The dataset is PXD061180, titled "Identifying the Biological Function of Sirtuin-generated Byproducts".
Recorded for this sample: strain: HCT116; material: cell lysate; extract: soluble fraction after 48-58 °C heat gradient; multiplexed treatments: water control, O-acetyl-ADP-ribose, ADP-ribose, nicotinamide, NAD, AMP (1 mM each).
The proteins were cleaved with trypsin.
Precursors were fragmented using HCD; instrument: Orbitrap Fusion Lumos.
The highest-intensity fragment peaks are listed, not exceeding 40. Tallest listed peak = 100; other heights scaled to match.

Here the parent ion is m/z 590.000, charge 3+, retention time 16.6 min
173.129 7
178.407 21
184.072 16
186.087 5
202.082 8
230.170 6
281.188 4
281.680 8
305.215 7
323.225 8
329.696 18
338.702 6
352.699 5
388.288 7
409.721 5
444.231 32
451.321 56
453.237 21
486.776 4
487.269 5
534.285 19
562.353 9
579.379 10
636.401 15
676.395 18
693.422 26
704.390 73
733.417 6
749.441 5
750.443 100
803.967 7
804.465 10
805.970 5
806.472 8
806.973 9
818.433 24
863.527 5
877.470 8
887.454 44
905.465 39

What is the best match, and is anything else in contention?
1. [TMTpro]-GGDGINSIGGGQK[TMTpro] | 99%

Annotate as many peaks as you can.
| m/z | ion |
|---|---|
| 184.072 | int. NS-18 |
| 186.087 | int. GQ |
| 202.082 | int. NS |
| 281.680 | y2-17(2+) |
| 305.215 | intact tag |
| 338.702 | y4-17(2+) |
| 451.321 | y1 |
| 534.285 | b3 |
| 562.353 | y2-17 |
| 579.379 | y2 |
| 636.401 | y3 |
| 676.395 | y4-17 |
| 693.422 | y4 |
| 704.390 | b5 |
| 733.417 | y5-17 |
| 750.443 | y5 |
| 818.433 | b6 |
| 863.527 | y6 |
| 877.470 | a7 |
| 887.454 | b7-18 |
| 905.465 | b7 |

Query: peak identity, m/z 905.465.
Ion: b7. m/z: 905.465. Corresponds to the first 7 residues (GGDGINS), charge 1+.